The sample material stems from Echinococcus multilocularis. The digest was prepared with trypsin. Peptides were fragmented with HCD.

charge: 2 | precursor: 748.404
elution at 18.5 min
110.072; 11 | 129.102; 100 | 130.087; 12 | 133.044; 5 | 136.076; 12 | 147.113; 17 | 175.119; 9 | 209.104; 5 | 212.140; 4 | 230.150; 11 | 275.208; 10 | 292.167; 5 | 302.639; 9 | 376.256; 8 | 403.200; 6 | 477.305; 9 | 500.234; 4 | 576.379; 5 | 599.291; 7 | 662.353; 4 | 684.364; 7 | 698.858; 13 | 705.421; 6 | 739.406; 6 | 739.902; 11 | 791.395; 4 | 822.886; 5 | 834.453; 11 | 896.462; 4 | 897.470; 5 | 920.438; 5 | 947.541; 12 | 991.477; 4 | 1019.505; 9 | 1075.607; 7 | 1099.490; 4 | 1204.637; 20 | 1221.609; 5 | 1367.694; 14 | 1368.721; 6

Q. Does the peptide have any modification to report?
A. No, none.

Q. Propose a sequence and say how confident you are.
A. KYEQLEEVTTKK (99%)

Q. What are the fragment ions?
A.
mz,ion
129.102,y1-H2O
130.087,y1-NH3
136.076,immonium Y
147.113,y1
212.140,internal TK-H2O
230.150,internal TK
275.208,y2
292.167,b2
376.256,y3
403.200,b3-H2O
477.305,y4
500.234,internal EQLE
576.379,y5
662.353,b5
684.364,y11++
705.421,y6
739.406,precursor-H2O++
739.902,precursor-NH3++
791.395,b6
834.453,y7
920.438,b7
947.541,y8
1019.505,b8
1075.607,y9
1204.637,y10
1221.609,b10
1367.694,y11

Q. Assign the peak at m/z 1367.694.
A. The ion y11 gives the peak at m/z 1367.694; it corresponds to the last 11 residues (YEQLEEVTTKK), charge 1+.

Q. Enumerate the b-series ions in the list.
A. b2, b5, b6, b7, b8 and b10.

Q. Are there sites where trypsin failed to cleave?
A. 2 missed: after K1 and K11.